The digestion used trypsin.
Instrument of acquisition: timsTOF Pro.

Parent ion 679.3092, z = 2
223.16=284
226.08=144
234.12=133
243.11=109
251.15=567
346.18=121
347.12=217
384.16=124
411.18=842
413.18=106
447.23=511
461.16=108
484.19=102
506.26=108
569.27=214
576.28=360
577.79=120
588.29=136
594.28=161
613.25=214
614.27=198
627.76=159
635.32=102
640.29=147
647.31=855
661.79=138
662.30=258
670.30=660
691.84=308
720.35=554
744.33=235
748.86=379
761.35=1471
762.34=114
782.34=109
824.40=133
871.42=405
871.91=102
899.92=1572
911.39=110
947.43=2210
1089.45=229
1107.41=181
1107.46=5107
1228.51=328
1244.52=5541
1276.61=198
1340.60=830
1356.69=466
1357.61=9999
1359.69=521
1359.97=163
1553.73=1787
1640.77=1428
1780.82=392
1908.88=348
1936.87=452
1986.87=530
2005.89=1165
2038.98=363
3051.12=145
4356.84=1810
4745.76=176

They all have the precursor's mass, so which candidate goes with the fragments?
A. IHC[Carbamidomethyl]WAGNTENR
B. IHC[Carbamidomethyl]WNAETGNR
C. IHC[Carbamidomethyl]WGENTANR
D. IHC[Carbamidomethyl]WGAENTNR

IHC[Carbamidomethyl]WNAETGNR, option B. For the b and y ions, the match counts are 6 for A, 12 for B, 6 for C and 6 for D.

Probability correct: 0.99
Annotation:
- 346.18: y3
- 447.23: y4
- 576.28: y5
- 647.31: y6
- 761.35: y7
- 947.43: y8
- 1107.46: y9
- 1244.52: y10
- 251.15: b2
- 411.18: b3
- 782.34: b6
- 911.39: b7
- 744.33: y7-NH3
- 1089.45: y9-H2O
- 223.16: a2
- 670.30: precursor-H2O²⁺
- 1357.61: precursor
- 461.16: internal C[Carbamidomethyl]WN